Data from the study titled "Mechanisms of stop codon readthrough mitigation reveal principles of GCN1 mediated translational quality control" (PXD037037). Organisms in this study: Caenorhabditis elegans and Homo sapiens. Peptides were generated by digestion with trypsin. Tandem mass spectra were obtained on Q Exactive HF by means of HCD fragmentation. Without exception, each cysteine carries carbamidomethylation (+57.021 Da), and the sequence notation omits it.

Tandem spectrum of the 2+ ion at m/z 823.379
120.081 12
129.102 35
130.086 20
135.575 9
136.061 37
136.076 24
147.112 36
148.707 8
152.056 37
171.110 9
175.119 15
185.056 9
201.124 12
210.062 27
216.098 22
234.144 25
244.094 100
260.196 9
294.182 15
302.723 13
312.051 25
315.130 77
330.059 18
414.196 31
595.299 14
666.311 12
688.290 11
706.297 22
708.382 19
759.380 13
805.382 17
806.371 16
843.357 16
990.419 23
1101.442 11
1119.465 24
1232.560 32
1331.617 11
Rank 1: NEAVLEFHQNDDSK (confidence 99%)
Molecular formula: C69H104N20O27
Intensity explained: 60%
Bond coverage: 9 of 13
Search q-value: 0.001
Protein: FACT complex subunit SSRP1-A (hmg-4, P41848)
Location: 143-156
Organism: Caenorhabditis elegans
Precursor neutral mass: 1644.743 Da
Fragment annotation:
* 244.094 = b2
* 315.130 = b3
* 147.112 = y1
* 129.102 = y1-H2O
* 1232.560 = y10
* 414.196 = b4
* 234.144 = y2
* 1119.465 = y9
* 990.419 = y8
* 706.297 = y6
* 216.098 = a2
* 130.086 = y1-NH3
* 843.357 = y7
* 666.311 = y11++
* 120.081 = imm(F)
* 1331.617 = y11
* 688.290 = y6-H2O
* 171.110 = int. AV